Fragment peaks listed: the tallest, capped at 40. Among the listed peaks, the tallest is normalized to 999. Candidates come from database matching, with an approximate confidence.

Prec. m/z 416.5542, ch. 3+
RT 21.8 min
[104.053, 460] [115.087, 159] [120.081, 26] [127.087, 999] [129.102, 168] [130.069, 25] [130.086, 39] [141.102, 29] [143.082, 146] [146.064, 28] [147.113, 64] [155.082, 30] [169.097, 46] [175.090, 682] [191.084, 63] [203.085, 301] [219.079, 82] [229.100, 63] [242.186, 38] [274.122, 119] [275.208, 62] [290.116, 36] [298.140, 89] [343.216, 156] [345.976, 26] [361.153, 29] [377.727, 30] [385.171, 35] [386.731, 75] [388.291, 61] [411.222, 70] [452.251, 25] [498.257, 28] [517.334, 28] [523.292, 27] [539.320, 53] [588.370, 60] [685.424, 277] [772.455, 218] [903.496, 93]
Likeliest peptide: AMAAMSPAELKK
Confidence: very strong
Close rivals: none close
Theoretical neutral mass: 1246.6414 Da
Error: -0.5 ppm
Share of listed intensity explained: 76%
Protein match: Acetyl-coenzyme A carboxylase carboxyl transferase subunit alpha (accA, B8H2N7)
Species: Caulobacter vibrioides
Stretches of unproven order: A1-M2
Marked peaks: imm M (104.053) | int AA-CO (115.087) | y1-H2O (129.102) | y1-NH3 (130.086) | int PA-CO (141.102) | int AA (143.082) | y1 (147.113) | int PA (169.097) | a2 (175.090) | int MS-CO (191.084) | b2 (203.085) | int MS (219.079) | int LK (242.186) | b3 (274.122) | y2 (275.208) | int AMS (290.116) | int PAE (298.140) | y6++ (343.216) | int AAMS (361.153) | y7-H2O++ (377.727) | int SPAE (385.171) | y7++ (386.731) | y3 (388.291) | int PAEL (411.222) | y8++ (452.251) | y4 (517.334) | y10++ (523.292) | int PAELK (539.320) | y5 (588.370) | y6 (685.424) | y7 (772.455) | y8 (903.496)

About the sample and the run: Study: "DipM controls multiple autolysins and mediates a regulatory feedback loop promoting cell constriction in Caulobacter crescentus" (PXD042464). Source organism: Caulobacter vibrioides. Experimental condition: strain: NA1000 derivative; material: cells; extract: anti-FLAG co-immunoprecipitation after formaldehyde crosslinking. The protease used was trypsin. Instrument and fragmentation method: Q Exactive Plus, HCD.